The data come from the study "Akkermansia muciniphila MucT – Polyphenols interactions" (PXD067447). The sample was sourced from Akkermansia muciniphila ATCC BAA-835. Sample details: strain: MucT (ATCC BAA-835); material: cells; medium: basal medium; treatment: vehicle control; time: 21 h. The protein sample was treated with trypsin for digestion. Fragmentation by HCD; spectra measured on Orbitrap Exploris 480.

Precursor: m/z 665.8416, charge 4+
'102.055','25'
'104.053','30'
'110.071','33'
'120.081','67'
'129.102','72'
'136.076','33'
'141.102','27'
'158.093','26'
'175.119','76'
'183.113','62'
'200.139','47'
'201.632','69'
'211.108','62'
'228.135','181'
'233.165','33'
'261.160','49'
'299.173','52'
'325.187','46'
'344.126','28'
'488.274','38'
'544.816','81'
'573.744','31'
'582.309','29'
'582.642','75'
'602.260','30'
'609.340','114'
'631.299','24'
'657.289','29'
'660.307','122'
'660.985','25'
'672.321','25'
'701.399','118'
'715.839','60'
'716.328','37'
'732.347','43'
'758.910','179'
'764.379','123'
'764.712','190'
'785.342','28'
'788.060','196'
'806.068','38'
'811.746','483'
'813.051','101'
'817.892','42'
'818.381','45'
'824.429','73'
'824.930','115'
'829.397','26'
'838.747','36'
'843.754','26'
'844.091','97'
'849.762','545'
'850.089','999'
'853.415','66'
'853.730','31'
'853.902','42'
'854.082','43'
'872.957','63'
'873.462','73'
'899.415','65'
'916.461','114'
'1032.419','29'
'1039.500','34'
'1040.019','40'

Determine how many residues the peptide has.
Number of residues: 24.

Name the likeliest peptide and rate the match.
INAAGRMDSPMDALELLLTMDARR (confidence 99%)

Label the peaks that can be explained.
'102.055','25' imm(E)
'104.053','30' imm(M)
'110.071','33' none
'120.081','67' none
'129.102','72' none
'136.076','33' none
'141.102','27' none
'158.093','26' y1-NH3
'175.119','76' y1
'183.113','62' none
'200.139','47' a2
'201.632','69' y3++
'211.108','62' b2-NH3
'228.135','181' b2
'233.165','33' none
'261.160','49' none
'299.173','52' b3
'325.187','46' none
'344.126','28' internal PMD
'488.274','38' y8++
'544.816','81' y9++
'573.744','31' none
'582.309','29' y15+++
'582.642','75' none
'602.260','30' none
'609.340','114' y10++
'631.299','24' y5-NH3
'657.289','29' b13-NH3++
'660.307','122' none
'660.985','25' none
'672.321','25' none
'701.399','118' y12++
'715.839','60' none
'716.328','37' none
'732.347','43' y6-NH3
'758.910','179' y13++
'764.379','123' y20+++
'764.712','190' y20+++ 13C
'785.342','28' none
'788.060','196' y21+++
'806.068','38' none
'811.746','483' y22+++
'813.051','101' none
'817.892','42' none
'818.381','45' none
'824.429','73' y14++
'824.930','115' y14++ 13C
'829.397','26' b8
'838.747','36' none
'843.754','26' none
'844.091','97' none
'849.762','545' y23+++
'850.089','999' y23+++ 13C
'853.415','66' none
'853.730','31' none
'853.902','42' none
'854.082','43' none
'872.957','63' y15++
'873.462','73' y15++ 13C
'899.415','65' b9-NH3
'916.461','114' y16++
'1032.419','29' none
'1039.500','34' y18++
'1040.019','40' none